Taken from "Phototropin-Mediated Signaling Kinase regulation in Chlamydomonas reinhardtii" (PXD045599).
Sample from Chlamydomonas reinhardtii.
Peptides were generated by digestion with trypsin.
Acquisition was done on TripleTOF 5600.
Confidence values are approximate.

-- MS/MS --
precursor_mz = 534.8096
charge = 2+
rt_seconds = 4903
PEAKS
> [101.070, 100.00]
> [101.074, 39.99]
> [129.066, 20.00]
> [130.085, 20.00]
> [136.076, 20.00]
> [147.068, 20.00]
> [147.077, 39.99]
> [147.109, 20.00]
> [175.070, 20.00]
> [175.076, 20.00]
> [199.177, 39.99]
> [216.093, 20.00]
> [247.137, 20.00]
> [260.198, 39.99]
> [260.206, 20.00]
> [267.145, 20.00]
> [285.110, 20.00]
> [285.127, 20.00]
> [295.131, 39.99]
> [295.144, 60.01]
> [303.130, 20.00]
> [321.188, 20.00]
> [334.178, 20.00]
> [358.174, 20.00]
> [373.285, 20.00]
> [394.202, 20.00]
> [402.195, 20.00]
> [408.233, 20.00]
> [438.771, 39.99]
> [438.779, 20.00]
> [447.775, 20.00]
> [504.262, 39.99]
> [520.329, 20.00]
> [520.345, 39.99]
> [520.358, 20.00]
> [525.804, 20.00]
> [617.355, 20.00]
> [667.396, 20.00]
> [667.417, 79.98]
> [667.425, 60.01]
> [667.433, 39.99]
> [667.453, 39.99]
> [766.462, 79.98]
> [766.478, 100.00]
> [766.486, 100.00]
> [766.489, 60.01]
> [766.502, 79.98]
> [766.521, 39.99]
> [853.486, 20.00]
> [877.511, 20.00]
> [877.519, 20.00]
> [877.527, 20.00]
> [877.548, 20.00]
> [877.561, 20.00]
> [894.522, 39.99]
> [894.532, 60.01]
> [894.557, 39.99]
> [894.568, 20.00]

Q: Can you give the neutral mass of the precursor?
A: Subtract 1.00728 from the m/z and multiply the result by 2: 1067.605 Da.

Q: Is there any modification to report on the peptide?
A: No, none to report.

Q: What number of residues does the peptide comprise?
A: Peptide length = 9 residues.

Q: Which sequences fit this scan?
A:
1) SSQVFFLLK [confident]

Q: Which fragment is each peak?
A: 101.070 (immonium Q); 130.085 (y1-NH3); 147.077 (a2); 175.070 (b2); 260.198 (y2); 303.130 (b3); 373.285 (y3); 402.195 (b4); 447.775 (y7++); 520.345 (y4); 525.804 (prec-H2O++); 667.417 (y5); 766.486 (y6); 877.519 (y7-NH3); 894.557 (y7)

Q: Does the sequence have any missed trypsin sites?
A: Zero missed sites.

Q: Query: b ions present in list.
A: b2, b3 and b4.

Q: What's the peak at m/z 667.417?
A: m/z: 667.417 | Ion: y5 | Description: the last 5 residues (FFLLK), charge 1+

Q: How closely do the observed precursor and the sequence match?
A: The theoretical m/z is 534.8080, which gives an error of +2.9 ppm.